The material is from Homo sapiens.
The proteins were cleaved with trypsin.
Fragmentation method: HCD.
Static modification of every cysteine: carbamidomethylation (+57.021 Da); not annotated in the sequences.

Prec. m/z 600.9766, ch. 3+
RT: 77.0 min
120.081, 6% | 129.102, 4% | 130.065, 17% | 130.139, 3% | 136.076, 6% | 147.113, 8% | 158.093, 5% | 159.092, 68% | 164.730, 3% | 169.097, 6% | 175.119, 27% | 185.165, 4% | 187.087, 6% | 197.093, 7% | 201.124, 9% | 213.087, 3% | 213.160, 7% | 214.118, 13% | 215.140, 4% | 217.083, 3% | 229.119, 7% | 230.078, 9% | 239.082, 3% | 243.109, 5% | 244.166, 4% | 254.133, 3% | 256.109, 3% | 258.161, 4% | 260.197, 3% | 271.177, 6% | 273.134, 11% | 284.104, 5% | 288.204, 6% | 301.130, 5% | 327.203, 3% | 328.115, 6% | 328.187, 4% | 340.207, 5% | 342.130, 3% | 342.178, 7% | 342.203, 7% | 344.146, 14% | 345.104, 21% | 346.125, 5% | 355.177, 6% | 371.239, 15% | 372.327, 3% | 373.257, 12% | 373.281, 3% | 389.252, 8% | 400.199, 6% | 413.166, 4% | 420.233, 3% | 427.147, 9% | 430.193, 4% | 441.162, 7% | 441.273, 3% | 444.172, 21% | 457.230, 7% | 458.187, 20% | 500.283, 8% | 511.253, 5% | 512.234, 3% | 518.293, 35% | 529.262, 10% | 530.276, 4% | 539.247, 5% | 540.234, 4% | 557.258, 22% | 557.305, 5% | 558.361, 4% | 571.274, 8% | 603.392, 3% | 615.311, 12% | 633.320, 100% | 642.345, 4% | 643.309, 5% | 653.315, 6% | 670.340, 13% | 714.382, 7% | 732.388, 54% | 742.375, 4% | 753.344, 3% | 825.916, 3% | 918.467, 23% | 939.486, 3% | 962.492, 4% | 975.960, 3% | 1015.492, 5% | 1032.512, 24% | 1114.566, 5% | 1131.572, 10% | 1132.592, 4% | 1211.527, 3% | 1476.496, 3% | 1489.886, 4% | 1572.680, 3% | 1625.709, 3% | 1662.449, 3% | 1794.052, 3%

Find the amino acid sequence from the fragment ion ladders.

The precursor is at m/z 600.9766, its charge is 3+, and its neutral mass is 1799.908 Da.

y ladder, starting at 19.018 for water plus a proton, read from the C-terminus:
y1 175.119: +156.101 = R
y2 288.204: +113.085 = L/I
y3 389.252: +101.048 = T
y4 518.293: +129.041 = E
y5 633.320: +115.027 = perhaps D
y6 732.388: +99.068 = V
y7 918.467: +186.079 = W
y8 1032.512: +114.045 = N
y9 1131.572: +99.060 = V
Remaining mass between the last y ion and MH+: 669.34 = a stretch of undetermined residues

Take a proton (1.007) as the start and read the b series from the N-terminus:
b2 214.118: +213.111 = possibly G + R, or N + V
b4 444.172: +230.054 = perhaps D + D
b5 557.258: +113.086 = L/I
b6 670.340: +113.082 = L/I

What the steps support is [gap 213.111][gap 230.054]LLVNWV[gap 115.027]ETLR; they leave the rest open. Leu and Ile weigh the same, so both are written L.

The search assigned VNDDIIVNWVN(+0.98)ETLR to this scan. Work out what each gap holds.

- VN: calculated 213.111, observed 213.111
- DD: calculated 230.054, observed 230.054
- N(+0.98): calculated 115.027, observed 115.027
Calculated mass 1799.905 Da; observed 1799.908 Da.

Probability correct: 0.99
Matched peaks: {"y_1-NH3+": 158.09, "imm. W": 159.09, "y_1+": 175.12, "IV-CO internal": 185.17, "b_2-NH3+": 197.09, "DI-CO internal": 201.12, "IV internal": 213.16, "b_2+": 214.12, "TL internal": 215.14, "DI internal": 229.12, "ND internal": 230.08, "y_2-NH3+": 271.18, "NW-CO internal": 273.13, "y_2+": 288.20, "NW internal": 301.13, "IVN internal": 327.20, "N(+0.98)ET-H2O internal": 328.12, "DII internal": 342.20, "DDI internal": 344.15, "NDD internal": 345.10, "N(+0.98)ET internal": 346.13, "y_3-H2O+": 371.24, "y_3+": 389.25, "VNW internal": 400.20, "b_4-NH3+": 427.15, "DIIV internal": 441.27, "b_4+": 444.17, "DDII internal": 457.23, "NDDI internal": 458.19, "y_4-H2O+": 500.28, "y_4+": 518.29, "a_5+": 529.26, "b_5-H2O+": 539.25, "b_5-NH3+": 540.23, "b_5+": 557.26, "y_5-H2O+": 615.31, "y_5+": 633.32, "a_6+": 642.35, "b_6-NH3+": 653.32, "b_6+": 670.34, "y_6-H2O+": 714.38, "y_6+": 732.39, "y_7+": 918.47, "y_8-NH3+": 1015.49, "y_8+": 1032.51, "y_9+": 1131.57}